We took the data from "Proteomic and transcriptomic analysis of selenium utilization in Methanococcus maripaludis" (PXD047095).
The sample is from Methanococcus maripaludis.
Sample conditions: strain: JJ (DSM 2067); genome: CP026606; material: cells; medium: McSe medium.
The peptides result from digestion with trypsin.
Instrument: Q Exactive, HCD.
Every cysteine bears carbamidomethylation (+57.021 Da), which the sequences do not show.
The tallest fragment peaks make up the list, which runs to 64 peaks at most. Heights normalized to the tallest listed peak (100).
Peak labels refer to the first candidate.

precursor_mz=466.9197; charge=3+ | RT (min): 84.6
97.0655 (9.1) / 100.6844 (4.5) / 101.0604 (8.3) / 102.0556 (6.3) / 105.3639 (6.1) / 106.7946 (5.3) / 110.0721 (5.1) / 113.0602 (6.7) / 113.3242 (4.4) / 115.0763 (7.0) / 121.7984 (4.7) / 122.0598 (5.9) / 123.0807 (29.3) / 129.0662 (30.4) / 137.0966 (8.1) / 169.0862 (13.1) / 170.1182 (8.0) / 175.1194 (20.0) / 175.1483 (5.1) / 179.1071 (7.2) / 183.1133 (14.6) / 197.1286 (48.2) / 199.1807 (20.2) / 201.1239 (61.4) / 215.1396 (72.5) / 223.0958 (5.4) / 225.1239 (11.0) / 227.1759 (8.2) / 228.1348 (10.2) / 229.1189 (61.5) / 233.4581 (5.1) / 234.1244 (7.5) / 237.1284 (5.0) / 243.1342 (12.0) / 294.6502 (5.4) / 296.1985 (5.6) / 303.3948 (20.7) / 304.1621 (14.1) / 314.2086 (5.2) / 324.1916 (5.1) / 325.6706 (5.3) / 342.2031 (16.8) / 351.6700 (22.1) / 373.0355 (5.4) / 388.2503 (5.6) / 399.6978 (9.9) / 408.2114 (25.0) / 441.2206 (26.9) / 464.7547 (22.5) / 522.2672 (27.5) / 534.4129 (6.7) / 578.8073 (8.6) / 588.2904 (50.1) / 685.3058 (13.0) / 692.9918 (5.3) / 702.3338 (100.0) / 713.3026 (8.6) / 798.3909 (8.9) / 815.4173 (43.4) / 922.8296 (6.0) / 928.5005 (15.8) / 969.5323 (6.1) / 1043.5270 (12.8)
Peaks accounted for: {"175.1194": "y1", "304.1621": "y2", "441.2206": "y3", "588.2904": "y4", "294.6502": "y4++", "702.3338": "y5", "351.6700": "y5++", "815.4173": "y6", "408.2114": "y6++", "928.5005": "y7", "464.7547": "y7++", "1043.5270": "y8", "522.2672": "y8++", "578.8073": "y9++", "243.1342": "b2", "685.3058": "y5-NH3", "798.3909": "y6-NH3", "399.6978": "y6-NH3++", "225.1239": "b2-H2O", "102.0556": "a1", "215.1396": "a2", "199.1807": "internal IL-CO", "201.1239": "internal LD-CO", "227.1759": "internal IL", "228.1348": "internal LN", "229.1189": "internal LD", "342.2031": "internal ILD", "110.0721": "H immonium"}
Proposed peptide: EILDLLNFHER [near certain, 99%]
Modifications: none
Formula: C63H99N17O19
Monoisotopic mass: 1397.7303 Da
Cleavages seen: 9 of 10
Neutral mass: 1397.737 Da
Residues the ladder does not order: E1-I2